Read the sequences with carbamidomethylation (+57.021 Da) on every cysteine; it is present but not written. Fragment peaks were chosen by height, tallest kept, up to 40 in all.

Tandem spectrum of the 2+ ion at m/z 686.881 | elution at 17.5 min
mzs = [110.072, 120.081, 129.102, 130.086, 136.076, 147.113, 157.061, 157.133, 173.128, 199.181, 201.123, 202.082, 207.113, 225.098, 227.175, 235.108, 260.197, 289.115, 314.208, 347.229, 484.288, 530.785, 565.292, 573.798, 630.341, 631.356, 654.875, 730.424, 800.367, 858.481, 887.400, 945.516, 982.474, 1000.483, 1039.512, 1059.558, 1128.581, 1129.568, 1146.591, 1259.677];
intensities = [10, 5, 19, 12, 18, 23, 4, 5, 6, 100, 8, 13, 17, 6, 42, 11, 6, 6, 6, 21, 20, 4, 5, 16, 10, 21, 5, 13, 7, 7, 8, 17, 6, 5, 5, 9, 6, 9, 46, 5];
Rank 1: ILSNSQVFHSIK - 99%
Formula: C62H101N17O18
Cleavages seen: 11 of 11
From protein: Colicin V production protein (Cthe_2712, A3DIY2)
Protein positions: 51-62
Measured neutral mass: 1371.747 Da
What each peak is: immonium H 110.072 | immonium F 120.081 | y(1)-H2O 129.102 | y(1)-NH3 130.086 | y(1) 147.113 | internal LS-CO 173.128 | a(2) 199.181 | internal LS 201.123 | internal SN 202.082 | internal HS 225.098 | b(2) 227.175 | y(2) 260.197 | internal SNS 289.115 | b(3) 314.208 | y(3) 347.229 | y(4) 484.288 | y(10)++ 573.798 | y(11)++ 630.341 | y(5) 631.356 | y(6) 730.424 | y(7) 858.481 | y(8) 945.516 | y(9) 1059.558 | y(10)-H2O 1128.581 | y(10)-NH3 1129.568 | y(10) 1146.591 | y(11) 1259.677

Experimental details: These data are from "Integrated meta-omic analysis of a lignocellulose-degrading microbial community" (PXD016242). The sample: organism: SEM1b microbial consortium (Ruminiclostridium thermocellum, Coprothermobacter proteolyticus, Methanothermobacter thermautotrophicus and others); material: cells from culture; medium: spruce cellulose medium; time: 13 h. The proteins were cleaved with trypsin. Instrument: Q Exactive, HCD.